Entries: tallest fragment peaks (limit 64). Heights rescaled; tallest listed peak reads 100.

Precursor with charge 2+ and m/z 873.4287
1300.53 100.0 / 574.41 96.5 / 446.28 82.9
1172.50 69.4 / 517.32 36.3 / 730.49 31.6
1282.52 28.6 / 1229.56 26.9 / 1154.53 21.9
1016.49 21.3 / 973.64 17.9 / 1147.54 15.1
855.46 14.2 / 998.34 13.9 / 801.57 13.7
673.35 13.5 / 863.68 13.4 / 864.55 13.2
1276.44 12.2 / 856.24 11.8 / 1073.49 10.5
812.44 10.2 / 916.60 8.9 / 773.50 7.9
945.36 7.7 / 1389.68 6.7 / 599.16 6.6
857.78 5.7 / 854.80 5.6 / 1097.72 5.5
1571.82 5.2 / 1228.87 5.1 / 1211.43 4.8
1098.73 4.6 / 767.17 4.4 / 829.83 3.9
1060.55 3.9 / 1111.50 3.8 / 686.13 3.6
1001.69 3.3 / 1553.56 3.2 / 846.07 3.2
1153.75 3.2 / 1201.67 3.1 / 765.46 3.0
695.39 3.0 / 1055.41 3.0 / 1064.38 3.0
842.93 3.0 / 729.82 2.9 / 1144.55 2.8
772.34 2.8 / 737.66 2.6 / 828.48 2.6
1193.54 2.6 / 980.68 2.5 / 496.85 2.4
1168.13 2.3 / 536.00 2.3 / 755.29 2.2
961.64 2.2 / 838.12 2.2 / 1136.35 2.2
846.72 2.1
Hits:
* GVTVLESSGDAGVGAPC[Propionamide]R (0.70)
Neutral mass: 1744.843 Da
Labelled peaks: y3 (446.28), y4 (517.32), y5 or y12²⁺ (574.41), b6 (599.16), y6 (673.35), y14²⁺ (695.39), y7 (730.49), b8-H2O (755.29), b8 (773.50), y8 (801.57), b9-H2O (812.44), y9 (916.60), b10 (945.36), y10 (973.64), b11-H2O (998.34), b11 (1016.49), b12-H2O (1055.41), y11 (1060.55), b12 (1073.49), y12 (1147.54), b13-H2O (1154.53), b13 (1172.50), a14 (1201.67), b14 (1229.56), y13 (1276.44), b15-H2O (1282.52), b15 (1300.53), y14 (1389.68)

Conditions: The sample originates from Verticillium longisporum. Conditions of this sample: strain: Vl43; material: culture supernatant (exoproteome); medium: simulated xylem medium; time: 4 days in test medium after 4 days pre-culture. Peptides were produced with trypsin as the protease. MS2 spectra: CID, acquired on LTQ Orbitrap Velos. Fragments were measured at unit resolution, so match them within 0.5 m/z.